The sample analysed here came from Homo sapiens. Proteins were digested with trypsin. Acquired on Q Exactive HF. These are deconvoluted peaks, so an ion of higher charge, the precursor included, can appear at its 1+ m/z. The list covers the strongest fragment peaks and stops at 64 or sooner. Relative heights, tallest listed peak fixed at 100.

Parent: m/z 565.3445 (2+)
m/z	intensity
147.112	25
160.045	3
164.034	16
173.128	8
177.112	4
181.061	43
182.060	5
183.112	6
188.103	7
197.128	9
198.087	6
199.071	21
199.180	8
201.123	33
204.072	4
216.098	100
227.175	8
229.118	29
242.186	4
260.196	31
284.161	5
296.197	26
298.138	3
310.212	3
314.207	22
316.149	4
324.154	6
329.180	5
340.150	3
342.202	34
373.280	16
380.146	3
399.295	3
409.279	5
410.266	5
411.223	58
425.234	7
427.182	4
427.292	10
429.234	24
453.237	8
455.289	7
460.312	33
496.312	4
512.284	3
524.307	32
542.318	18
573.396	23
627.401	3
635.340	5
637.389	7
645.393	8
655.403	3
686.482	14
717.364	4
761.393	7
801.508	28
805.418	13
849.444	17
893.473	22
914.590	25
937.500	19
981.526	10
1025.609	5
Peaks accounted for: 216.098 [b2], 342.202 [LDI internal], 460.312 [y4], 260.196 [y2], 801.508 [y7], 296.197 [ILS-H2O internal], 914.590 [y8], 147.112 [y1], 429.234 [DILS internal], 573.396 [y5], 314.207 [ILS internal], 199.071 [b2-NH3], 373.280 [y3], 686.482 [y6], 427.292 [ILSL internal], 455.289 [LDIL internal], 188.103 [a2], 198.087 [b2-H2O], 329.180 [b3], 427.182 [b4-NH3], 242.186 [y2-H2O]
Candidate sequences:
1) SQLDILSLLK: firm, 99%
Molecular formula: C51H92N12O16 | Theoretical neutral mass: 1128.6754 Da | Explained intensity: 50% | Taxon: Homo sapiens